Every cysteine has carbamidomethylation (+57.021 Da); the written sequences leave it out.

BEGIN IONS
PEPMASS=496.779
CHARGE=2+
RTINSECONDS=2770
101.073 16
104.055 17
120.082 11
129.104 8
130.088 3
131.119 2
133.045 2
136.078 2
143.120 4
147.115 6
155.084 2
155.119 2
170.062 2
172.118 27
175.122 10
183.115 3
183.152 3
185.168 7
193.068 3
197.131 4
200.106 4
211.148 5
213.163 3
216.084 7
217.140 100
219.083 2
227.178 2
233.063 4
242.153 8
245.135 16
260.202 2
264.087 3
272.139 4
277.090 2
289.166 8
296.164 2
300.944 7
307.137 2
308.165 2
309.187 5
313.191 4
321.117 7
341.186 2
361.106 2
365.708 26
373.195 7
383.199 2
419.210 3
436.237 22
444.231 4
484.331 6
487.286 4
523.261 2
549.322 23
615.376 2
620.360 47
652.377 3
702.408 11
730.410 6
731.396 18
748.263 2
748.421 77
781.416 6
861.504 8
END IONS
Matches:
1. MIQALFNR, 0.99
Modified residues: none
Bonds covered: 7 of 7
Protein: Ribosomal processing cysteine protease Prp (CKN69_11540, A0A2R8A1M4)
Protein's organism: Carnobacterium divergens
Neutral mass: 991.543 Da
Explained peaks:
101.073 imm(Q)
104.055 imm(M)
120.082 imm(F)
175.122 y1
200.106 internal QA
217.140 a2
242.153 internal IQ
245.135 b2
272.139 y2-NH3
289.166 y2
313.191 internal IQA
373.195 b3
419.210 y3-NH3
436.237 y3
444.231 b4
549.322 y4
620.360 y5
731.396 y6-NH3
748.421 y6
861.504 y7

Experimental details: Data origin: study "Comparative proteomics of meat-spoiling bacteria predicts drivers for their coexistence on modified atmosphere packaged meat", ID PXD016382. Conditions of this sample: material: bacterial cells; medium: meat simulation medium; time: exponential growth phase. Proteins were proteolysed with trypsin. Spectra were recorded on Q Exactive HF-X using HCD fragmentation.